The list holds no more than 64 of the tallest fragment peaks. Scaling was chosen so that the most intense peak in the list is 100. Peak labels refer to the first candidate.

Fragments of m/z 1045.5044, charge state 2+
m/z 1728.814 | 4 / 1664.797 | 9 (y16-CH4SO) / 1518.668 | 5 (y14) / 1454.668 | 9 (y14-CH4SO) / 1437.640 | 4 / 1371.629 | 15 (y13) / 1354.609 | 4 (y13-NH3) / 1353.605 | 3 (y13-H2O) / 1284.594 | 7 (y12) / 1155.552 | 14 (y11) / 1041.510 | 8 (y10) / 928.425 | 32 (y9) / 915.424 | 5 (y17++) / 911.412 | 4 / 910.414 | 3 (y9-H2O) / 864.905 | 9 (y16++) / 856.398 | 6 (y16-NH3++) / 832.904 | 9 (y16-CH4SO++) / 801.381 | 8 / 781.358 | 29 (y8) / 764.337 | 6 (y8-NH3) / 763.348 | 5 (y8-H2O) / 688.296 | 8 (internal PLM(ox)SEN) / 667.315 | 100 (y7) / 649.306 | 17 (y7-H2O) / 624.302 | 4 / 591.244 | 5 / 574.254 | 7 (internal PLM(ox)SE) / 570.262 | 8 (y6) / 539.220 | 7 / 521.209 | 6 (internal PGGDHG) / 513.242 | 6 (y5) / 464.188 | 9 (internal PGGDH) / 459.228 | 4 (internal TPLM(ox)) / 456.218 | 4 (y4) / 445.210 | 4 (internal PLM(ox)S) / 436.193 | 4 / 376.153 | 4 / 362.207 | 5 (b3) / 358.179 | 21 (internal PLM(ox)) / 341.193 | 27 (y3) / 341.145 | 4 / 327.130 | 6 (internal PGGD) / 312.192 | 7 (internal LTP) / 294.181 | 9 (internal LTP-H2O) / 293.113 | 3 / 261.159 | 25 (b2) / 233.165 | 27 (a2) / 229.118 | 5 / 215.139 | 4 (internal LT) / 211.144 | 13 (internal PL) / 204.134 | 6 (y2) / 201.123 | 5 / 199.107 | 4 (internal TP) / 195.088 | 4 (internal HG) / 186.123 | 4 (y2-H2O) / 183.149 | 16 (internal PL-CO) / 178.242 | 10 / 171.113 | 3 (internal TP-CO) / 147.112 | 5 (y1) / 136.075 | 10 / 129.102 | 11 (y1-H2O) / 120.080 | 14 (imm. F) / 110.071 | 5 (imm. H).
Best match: FLTPLM(ox)SENIFNPGGDHGK (99%)
PTMs: oxidation on M6
Formula: C93H140N24O29S
Calculated mass: 2088.9939 Da
Explained intensity: 88%
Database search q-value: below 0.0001
Order not shown by the fragments: F1-L2, P4-L5

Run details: Organism of origin: Prevotella intermedia ATCC 25611 = DSM 20706. Anaerobic culture 24 h; membrane, vesicle and culture fluid fractions; partial TFMS deglycosylation; SDS-PAGE into 12 gel segments, in-gel trypsin digestion; nanoLC-MS/MS on Orbitrap Fusion Lumos with FAIMS (-25/-45 V), HCD and targeted CID. Sample details: strain: ATCC 25611; medium: brain-heart infusion and tryptic soy broth with hemin, vitamin K and cysteine; time: 24 h growth. Enzyme: trypsin. The measurements were made on Orbitrap Fusion Lumos.